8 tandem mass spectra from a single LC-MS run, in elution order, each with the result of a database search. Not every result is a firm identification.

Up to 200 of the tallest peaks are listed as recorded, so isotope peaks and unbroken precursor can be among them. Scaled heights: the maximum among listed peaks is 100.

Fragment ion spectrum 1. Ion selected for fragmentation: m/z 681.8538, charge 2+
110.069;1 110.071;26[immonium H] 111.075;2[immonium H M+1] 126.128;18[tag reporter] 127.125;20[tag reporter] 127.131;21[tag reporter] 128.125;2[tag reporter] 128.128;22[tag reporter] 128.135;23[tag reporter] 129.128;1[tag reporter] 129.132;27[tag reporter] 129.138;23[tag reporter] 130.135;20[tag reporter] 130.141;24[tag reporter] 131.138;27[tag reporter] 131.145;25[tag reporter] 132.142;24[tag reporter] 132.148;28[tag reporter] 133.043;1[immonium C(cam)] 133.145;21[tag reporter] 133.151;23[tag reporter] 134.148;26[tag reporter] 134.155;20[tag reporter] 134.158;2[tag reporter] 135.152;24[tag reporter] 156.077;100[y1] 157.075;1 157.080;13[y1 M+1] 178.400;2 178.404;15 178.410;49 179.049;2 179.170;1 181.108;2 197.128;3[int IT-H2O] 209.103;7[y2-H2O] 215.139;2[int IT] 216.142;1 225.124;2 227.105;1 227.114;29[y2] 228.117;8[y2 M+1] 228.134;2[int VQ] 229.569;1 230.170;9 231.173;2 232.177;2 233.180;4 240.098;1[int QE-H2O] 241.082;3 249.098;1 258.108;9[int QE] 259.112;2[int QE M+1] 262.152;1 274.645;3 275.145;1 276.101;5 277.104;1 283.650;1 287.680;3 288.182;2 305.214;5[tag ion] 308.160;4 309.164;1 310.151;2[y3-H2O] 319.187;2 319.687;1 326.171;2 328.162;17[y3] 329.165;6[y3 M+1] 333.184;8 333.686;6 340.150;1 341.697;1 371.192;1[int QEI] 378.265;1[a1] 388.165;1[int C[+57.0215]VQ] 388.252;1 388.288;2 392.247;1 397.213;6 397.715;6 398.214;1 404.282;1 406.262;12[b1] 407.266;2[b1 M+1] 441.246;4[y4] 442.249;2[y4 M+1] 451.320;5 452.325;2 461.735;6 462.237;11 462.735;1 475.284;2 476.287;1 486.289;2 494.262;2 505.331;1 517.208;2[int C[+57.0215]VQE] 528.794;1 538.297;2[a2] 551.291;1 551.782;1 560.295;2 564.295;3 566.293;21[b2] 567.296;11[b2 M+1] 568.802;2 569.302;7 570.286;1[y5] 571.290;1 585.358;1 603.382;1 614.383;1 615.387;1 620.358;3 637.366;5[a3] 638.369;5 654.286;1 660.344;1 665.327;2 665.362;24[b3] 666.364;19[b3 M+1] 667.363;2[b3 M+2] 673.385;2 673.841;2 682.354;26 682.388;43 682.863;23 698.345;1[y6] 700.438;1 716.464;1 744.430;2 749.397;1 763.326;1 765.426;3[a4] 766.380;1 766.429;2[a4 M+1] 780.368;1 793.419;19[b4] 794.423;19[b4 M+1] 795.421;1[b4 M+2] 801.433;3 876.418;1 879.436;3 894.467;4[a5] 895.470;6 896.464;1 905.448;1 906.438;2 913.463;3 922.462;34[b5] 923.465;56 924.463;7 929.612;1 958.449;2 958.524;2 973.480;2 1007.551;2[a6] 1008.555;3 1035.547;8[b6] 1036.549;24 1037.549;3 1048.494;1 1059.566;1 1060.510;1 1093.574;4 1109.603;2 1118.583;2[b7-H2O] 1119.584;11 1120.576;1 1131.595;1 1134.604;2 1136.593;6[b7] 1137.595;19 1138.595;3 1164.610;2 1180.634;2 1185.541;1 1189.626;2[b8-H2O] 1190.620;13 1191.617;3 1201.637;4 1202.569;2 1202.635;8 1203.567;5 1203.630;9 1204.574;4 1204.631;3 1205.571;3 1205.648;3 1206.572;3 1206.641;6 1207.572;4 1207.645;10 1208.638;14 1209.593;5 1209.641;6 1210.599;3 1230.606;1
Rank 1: [+304.2071]-TC[+57.0215]VQEITAH
Chance of being right: 0.99
Mass error: -0.3 ppm | Cleavages seen: 8 of 8 | Neutral mass: 1361.693 Da | Peptide ends: one end was not made by the enzyme

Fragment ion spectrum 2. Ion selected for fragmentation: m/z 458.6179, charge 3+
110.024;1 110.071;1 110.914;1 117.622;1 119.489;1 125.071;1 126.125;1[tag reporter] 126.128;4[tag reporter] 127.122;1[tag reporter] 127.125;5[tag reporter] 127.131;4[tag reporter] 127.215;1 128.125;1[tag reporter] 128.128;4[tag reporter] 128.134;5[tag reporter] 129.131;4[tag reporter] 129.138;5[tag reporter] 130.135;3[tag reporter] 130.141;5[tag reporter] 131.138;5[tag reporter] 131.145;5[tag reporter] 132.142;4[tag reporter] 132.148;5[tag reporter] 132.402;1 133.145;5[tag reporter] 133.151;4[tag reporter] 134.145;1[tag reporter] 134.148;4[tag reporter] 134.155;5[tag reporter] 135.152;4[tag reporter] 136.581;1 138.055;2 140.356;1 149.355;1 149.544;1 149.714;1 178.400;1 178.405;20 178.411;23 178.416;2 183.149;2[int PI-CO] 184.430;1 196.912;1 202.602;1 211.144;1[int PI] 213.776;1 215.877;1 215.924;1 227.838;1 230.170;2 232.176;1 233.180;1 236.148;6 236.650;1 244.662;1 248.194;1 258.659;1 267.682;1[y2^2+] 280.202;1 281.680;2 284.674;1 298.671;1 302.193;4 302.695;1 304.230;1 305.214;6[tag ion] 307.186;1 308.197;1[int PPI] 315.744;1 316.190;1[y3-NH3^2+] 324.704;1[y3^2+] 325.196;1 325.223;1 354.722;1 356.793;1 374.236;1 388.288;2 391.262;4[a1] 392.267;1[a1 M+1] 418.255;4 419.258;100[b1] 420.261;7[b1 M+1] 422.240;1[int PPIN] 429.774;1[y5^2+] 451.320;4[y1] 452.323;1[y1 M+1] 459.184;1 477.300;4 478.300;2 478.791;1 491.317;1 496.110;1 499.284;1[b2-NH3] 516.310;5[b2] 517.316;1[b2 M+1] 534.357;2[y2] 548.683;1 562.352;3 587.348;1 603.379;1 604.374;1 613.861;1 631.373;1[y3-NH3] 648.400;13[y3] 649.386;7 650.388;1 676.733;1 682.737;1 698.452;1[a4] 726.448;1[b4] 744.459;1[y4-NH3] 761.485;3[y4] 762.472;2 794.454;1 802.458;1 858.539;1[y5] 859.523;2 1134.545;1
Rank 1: [+304.2071]-NPPINT[-18.0106]K[+304.2071]
Chance of being right: 0.90
Mass error: -0.4 ppm | Cleavages seen: 6 of 6 | Neutral mass: 1372.832 Da

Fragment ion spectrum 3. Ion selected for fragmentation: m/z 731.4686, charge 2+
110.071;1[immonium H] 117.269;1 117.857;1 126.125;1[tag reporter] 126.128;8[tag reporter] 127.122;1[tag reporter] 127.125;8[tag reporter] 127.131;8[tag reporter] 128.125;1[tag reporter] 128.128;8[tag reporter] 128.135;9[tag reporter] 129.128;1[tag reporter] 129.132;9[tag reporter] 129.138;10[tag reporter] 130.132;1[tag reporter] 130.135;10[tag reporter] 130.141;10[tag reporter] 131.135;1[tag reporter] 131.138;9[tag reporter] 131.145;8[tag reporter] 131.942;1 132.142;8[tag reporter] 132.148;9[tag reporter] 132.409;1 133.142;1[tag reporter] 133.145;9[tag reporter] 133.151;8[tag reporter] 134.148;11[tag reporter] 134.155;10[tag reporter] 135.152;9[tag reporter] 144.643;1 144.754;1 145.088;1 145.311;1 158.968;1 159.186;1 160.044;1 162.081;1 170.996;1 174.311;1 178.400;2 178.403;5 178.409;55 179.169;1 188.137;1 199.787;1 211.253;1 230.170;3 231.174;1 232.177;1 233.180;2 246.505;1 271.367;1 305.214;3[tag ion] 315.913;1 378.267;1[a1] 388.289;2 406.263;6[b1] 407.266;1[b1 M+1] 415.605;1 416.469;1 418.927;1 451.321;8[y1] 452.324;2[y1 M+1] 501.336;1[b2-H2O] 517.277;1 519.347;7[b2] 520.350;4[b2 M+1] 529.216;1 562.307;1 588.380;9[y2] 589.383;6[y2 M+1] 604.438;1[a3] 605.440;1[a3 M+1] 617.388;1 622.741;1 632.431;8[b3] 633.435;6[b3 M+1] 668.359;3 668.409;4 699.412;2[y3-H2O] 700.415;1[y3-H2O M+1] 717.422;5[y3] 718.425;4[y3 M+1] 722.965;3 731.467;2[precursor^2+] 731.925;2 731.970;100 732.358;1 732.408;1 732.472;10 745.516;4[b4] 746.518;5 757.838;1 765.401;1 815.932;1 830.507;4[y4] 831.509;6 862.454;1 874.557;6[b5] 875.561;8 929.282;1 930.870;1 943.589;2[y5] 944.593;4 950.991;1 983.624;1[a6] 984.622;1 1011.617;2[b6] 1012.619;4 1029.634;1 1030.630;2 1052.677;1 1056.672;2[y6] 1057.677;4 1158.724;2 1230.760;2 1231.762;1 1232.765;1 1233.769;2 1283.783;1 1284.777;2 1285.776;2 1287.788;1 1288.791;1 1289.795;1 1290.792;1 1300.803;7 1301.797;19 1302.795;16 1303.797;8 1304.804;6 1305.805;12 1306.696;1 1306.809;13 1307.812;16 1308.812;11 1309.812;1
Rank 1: [+304.2071]-TLIIEHK[+304.2071]
Chance of being right: 0.99
Mass error: +1.0 ppm | Cleavages seen: 6 of 6 | Neutral mass: 1460.923 Da | Peptide ends: one end was not made by the enzyme

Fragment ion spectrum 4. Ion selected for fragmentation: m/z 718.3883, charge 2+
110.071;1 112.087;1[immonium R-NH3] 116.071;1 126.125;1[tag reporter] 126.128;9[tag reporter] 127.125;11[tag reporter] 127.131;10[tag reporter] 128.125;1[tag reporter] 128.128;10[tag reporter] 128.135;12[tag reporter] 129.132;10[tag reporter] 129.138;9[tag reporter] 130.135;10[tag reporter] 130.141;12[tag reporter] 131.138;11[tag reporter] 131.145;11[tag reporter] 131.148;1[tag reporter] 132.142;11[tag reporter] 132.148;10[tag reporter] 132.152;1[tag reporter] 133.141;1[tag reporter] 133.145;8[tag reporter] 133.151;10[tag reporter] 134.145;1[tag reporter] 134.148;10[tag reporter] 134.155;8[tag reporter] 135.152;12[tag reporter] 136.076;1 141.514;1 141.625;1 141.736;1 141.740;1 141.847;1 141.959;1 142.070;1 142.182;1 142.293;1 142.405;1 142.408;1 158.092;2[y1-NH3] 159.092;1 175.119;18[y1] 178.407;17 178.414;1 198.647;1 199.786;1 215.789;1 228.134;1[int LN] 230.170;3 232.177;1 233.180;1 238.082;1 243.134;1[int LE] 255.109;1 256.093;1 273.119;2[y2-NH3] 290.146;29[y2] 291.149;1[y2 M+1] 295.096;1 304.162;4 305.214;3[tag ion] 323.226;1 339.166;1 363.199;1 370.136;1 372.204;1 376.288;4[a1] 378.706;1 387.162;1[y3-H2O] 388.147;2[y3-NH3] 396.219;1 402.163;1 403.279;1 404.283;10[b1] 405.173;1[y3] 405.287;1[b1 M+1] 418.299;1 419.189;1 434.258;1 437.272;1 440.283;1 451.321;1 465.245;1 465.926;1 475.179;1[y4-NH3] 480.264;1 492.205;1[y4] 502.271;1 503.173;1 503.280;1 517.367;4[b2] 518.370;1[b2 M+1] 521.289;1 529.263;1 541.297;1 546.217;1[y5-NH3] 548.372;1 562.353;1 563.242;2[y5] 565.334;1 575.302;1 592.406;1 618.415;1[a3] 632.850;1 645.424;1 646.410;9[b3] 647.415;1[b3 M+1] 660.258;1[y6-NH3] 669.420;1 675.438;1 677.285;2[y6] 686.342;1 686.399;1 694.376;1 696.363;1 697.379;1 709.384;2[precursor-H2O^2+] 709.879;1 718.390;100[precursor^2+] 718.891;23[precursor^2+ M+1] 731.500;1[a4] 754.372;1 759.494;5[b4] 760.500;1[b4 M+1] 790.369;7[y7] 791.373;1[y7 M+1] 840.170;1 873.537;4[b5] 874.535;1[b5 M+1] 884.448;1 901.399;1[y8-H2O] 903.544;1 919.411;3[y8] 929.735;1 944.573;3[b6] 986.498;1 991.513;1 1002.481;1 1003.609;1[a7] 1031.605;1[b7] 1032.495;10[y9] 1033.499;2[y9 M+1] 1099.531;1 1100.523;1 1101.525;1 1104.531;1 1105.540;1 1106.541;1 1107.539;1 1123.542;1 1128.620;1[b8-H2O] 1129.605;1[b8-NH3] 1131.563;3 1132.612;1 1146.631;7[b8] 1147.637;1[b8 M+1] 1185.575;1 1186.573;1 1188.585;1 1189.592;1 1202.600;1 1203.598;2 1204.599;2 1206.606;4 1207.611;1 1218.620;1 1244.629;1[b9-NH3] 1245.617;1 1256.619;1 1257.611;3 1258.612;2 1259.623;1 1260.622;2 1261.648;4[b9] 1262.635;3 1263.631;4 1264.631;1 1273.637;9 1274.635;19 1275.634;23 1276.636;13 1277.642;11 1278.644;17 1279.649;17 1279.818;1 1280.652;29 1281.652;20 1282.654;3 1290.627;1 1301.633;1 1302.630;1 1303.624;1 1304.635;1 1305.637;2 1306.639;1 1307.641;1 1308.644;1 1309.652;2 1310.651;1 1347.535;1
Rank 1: [+304.2071]-VLELNASDDR
Chance of being right: 0.99
Mass error: -1.3 ppm | Cleavages seen: 9 of 9 | Neutral mass: 1434.762 Da | Peptide ends: one end was not made by the enzyme

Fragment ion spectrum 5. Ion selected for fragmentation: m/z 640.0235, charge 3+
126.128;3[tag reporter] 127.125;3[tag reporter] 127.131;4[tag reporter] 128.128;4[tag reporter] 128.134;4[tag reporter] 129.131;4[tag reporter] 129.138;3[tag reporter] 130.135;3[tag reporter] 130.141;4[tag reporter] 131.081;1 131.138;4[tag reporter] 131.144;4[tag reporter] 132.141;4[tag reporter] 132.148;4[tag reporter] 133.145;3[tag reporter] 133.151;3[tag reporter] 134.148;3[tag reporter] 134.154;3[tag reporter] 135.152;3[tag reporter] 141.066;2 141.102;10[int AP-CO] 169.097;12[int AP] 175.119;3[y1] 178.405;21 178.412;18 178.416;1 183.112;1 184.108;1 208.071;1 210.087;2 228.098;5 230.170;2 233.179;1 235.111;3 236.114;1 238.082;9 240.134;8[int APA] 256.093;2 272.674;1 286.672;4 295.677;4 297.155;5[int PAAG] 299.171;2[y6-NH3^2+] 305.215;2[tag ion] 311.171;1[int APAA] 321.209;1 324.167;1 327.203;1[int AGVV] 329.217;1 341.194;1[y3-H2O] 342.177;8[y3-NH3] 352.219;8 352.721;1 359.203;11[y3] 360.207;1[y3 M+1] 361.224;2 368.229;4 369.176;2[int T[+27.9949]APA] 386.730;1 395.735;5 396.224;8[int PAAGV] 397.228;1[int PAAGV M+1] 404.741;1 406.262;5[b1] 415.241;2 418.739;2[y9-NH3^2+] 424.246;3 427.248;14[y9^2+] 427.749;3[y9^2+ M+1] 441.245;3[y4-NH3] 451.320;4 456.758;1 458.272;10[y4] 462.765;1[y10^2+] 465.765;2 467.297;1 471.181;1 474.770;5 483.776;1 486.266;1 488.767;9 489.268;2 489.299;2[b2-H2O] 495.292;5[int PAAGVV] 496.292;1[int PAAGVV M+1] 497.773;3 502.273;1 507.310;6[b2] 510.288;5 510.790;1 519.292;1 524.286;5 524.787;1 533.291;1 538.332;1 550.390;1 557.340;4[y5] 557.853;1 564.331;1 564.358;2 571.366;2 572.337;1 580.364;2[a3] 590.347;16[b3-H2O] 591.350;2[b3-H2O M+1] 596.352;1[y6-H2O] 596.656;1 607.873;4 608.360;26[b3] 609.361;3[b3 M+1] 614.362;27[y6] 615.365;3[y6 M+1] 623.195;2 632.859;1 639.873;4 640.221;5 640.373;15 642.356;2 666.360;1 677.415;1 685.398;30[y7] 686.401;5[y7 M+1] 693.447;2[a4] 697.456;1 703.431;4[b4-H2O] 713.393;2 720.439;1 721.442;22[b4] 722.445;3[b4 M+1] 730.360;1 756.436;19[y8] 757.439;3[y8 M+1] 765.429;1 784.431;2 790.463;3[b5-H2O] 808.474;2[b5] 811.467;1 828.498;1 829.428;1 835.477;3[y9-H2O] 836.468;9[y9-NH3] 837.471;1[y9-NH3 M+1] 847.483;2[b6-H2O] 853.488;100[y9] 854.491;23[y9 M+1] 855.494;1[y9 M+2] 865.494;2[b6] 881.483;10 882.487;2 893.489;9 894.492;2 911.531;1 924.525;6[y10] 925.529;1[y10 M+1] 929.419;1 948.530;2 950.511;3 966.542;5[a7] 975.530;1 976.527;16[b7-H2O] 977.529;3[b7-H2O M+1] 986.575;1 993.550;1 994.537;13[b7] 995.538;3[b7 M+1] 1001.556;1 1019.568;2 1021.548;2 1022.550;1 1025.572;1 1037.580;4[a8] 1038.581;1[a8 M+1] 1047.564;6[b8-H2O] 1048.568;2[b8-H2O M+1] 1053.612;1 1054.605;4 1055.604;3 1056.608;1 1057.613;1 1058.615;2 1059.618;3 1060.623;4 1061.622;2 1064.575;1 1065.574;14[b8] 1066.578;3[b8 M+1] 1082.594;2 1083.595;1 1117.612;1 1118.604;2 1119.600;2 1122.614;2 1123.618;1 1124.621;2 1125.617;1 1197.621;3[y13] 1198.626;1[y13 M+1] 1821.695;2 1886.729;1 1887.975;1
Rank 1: [+304.2071]-TTTLSGT[+27.9949]APAAGVVPSR
Chance of being right: 0.65
Runners-up: [+304.2071]-TTTLS[+27.9949]GTAPAAGVVPSR (0.25)
Localization is not certain.
Neutral mass: 1917.049 Da

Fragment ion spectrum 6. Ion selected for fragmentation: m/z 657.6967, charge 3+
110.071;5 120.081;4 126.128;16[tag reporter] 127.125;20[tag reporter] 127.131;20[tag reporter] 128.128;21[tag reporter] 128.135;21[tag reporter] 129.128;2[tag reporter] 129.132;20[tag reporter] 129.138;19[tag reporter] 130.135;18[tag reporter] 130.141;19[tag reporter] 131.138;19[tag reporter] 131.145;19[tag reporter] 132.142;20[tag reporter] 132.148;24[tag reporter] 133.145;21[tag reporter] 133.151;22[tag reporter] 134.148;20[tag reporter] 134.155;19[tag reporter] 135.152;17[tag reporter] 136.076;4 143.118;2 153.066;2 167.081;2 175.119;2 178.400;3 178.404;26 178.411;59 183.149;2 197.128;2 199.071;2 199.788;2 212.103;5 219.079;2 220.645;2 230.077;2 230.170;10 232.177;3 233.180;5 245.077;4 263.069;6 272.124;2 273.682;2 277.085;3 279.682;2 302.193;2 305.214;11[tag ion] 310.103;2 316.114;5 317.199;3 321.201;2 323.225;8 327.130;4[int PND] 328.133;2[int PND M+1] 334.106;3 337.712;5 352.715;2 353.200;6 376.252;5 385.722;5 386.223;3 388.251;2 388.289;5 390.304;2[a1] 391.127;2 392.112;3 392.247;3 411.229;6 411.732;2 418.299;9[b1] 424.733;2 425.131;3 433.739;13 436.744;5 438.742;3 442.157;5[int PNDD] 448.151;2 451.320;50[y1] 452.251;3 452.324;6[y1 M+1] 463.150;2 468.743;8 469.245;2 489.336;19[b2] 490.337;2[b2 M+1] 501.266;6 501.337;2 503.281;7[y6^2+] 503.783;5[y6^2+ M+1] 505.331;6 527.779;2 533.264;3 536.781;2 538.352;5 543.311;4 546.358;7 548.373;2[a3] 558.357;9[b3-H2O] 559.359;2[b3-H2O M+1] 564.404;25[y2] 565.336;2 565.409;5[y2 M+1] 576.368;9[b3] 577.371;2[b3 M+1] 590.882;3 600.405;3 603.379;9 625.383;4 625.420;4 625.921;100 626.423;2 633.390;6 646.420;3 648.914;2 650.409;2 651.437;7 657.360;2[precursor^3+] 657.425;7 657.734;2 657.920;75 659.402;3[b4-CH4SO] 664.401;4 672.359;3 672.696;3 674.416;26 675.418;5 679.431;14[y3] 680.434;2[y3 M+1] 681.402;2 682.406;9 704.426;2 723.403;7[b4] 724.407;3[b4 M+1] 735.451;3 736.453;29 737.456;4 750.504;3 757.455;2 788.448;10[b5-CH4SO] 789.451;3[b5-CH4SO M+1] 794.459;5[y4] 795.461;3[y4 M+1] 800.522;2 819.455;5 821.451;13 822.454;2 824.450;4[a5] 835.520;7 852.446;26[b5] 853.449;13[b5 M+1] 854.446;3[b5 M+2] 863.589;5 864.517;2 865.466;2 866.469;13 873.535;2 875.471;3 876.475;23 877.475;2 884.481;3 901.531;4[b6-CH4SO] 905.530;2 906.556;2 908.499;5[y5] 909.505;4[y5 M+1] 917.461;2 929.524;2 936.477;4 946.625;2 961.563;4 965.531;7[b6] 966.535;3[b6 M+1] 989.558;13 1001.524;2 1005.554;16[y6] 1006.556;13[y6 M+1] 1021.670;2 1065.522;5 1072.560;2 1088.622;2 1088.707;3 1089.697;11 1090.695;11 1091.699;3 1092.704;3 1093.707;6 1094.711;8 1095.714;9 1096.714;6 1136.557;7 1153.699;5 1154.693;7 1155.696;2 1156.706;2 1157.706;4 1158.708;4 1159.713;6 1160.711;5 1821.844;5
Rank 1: [+304.2071]-IASM[+15.9949]EIPNDDLK[+304.2071] at M+1
Chance of being right: 0.99
Cleavages seen: 11 of 11 | Neutral mass: 1970.068 Da (M+1 peak)

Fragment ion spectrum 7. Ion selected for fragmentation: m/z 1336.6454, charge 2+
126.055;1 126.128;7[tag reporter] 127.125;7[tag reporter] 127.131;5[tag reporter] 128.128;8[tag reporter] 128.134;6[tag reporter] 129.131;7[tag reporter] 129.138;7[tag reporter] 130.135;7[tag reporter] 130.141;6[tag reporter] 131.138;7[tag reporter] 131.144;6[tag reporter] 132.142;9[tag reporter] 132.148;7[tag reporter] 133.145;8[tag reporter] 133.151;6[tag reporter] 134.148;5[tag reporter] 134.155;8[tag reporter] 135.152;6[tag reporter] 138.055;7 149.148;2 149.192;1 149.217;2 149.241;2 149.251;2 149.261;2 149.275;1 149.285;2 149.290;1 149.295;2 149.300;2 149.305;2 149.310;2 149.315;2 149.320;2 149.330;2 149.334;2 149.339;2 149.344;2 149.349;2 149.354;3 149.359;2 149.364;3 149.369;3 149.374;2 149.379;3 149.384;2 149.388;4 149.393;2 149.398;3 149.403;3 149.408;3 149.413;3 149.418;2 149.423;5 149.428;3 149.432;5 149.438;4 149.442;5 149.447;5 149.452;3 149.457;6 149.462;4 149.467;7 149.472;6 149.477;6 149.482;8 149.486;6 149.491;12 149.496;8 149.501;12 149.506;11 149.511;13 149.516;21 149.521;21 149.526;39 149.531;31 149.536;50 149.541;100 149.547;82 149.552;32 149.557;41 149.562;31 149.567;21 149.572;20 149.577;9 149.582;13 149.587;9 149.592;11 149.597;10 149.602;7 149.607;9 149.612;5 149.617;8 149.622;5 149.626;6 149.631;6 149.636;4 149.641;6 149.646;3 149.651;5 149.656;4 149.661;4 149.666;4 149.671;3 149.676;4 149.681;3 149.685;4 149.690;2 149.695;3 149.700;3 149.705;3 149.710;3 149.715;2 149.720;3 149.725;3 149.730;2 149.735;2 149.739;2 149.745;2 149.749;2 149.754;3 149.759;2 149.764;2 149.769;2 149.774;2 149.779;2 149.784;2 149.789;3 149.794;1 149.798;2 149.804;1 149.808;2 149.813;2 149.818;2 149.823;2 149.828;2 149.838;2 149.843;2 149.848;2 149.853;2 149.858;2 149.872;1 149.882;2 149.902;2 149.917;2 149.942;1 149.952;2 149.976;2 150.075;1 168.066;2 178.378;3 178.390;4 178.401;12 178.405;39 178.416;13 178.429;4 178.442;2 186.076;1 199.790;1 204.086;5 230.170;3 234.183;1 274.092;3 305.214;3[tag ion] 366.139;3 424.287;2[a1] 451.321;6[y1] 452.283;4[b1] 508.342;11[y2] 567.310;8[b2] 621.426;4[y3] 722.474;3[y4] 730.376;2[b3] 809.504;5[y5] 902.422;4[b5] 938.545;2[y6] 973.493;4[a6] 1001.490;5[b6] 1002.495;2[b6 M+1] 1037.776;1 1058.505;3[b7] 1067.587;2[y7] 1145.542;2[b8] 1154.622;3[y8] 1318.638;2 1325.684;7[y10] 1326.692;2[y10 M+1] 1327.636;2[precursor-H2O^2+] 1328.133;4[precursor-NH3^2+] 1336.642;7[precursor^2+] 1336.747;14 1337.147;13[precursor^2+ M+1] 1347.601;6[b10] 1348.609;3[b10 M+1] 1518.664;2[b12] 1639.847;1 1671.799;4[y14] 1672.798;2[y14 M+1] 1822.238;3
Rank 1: [+304.2071]-FDYS[+27.9949]GVGSSDGNSEESTLGK[+304.2071]
Chance of being right: 0.40
Neutral mass: 2671.276 Da

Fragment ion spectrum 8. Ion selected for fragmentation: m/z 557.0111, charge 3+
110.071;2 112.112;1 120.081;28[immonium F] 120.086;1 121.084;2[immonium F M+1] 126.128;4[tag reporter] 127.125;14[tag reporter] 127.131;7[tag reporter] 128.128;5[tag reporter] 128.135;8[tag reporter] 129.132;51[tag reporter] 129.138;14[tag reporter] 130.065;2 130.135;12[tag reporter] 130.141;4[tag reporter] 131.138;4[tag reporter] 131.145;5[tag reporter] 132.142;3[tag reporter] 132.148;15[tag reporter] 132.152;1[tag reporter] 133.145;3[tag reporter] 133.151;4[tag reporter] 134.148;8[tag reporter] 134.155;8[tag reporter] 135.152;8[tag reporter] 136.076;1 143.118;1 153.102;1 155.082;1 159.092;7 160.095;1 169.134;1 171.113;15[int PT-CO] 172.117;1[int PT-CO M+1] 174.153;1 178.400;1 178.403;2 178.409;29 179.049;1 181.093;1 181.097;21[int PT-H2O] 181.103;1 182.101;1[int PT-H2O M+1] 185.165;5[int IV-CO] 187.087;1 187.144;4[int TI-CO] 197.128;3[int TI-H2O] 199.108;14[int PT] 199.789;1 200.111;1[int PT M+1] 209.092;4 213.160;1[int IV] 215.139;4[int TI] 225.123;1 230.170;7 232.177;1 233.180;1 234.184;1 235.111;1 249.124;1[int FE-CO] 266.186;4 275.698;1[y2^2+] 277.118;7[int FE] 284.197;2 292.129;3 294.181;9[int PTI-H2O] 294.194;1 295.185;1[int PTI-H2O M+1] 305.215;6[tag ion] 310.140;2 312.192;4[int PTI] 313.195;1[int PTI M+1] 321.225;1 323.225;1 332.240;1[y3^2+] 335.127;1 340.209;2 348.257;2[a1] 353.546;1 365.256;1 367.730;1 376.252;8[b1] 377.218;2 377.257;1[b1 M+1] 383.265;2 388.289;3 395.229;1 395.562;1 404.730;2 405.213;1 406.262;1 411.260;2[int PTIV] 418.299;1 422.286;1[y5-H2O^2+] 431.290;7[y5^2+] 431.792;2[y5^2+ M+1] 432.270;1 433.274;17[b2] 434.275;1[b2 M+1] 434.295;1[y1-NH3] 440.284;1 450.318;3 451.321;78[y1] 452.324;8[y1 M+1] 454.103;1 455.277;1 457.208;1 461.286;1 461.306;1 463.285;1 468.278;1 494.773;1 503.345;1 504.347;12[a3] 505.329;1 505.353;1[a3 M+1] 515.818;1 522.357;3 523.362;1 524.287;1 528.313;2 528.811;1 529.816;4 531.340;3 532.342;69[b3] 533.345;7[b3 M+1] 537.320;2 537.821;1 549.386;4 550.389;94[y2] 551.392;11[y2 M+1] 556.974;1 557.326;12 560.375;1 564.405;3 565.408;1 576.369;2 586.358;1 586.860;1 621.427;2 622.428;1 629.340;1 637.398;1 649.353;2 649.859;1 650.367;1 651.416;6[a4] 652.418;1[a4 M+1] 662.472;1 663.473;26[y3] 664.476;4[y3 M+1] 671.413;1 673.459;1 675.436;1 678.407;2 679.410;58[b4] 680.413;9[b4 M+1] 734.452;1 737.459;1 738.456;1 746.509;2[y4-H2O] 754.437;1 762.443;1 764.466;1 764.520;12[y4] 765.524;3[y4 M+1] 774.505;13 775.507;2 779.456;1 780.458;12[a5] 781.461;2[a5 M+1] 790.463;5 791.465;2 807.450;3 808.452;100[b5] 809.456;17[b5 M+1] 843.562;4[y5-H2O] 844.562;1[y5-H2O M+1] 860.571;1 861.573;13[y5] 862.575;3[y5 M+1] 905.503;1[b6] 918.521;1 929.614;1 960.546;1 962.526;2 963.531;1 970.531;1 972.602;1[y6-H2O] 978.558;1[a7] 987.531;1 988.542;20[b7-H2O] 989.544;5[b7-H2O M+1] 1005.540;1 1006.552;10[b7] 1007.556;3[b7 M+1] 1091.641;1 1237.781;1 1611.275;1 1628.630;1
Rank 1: [+304.2071]-AGVFEPTIVK[+304.2071]
Chance of being right: 0.99
Mass error: +0.4 ppm | Cleavages seen: 9 of 9 | Neutral mass: 1668.011 Da | Peptide ends: one end was not made by the enzyme

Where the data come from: Source organism: Homo sapiens. Sample details: strain: HCT116; material: cell lysate; extract: soluble fraction after 48-58 °C heat gradient; multiplexed treatments: water control, O-acetyl-ADP-ribose, ADP-ribose, nicotinamide, NAD, AMP (1 mM each). For digestion, trypsin was used. Acquisition details: instrument Orbitrap Fusion Lumos, fragmentation HCD.